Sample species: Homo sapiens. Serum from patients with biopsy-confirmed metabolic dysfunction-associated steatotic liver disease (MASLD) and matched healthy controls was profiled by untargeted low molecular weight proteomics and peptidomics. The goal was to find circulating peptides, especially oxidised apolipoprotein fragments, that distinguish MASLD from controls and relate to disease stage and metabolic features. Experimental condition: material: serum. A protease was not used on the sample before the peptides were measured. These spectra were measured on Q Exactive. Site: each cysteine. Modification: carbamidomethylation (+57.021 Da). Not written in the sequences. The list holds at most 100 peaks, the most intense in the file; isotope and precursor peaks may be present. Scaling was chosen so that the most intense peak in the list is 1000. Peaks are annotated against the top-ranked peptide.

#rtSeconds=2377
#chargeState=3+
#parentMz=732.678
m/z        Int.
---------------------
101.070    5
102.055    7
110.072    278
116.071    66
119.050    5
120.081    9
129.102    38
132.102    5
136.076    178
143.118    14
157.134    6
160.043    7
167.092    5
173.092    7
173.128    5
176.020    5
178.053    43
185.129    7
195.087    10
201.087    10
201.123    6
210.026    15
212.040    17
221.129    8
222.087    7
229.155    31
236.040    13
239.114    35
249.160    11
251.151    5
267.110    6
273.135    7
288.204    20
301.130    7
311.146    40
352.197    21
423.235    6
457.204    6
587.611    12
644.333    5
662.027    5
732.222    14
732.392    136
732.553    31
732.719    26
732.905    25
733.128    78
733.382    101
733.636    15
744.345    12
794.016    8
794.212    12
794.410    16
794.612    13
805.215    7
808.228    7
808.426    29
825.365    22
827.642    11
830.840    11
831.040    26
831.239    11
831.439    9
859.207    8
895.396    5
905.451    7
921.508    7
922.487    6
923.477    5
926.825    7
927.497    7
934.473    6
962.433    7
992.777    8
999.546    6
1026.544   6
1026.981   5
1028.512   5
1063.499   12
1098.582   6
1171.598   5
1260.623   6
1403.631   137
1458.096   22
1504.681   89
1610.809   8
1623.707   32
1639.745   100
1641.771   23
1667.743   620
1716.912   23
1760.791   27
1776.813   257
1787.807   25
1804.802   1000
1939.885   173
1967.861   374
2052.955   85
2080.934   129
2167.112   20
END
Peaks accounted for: immonium Q = 101.070; immonium E = 102.055; immonium H = 110.072; y1+ = 116.071; immonium F = 120.081; immonium Y = 136.076; y2+ = 229.155; internal YH-CO = 273.135; internal YH = 301.130; b13-H2O++ = 825.365; b8+ = 1063.499; b11+ = 1403.631; b12+ = 1504.681; a13+ = 1639.745; b13+ = 1667.743; a14+ = 1776.813; b14+ = 1804.802; b15+ = 1967.861; a16+ = 2052.955; b16+ = 2080.934
Best hit: [-17.0265]-QDRFFTREPQDTYHYLP (0.90)
Mods: cyclisation to pyroglutamate on the N-terminus | Formula: C101H138N26O30 | Intensity explained: 70% | Residues the ladder does not order: Q1-E8, P9-D11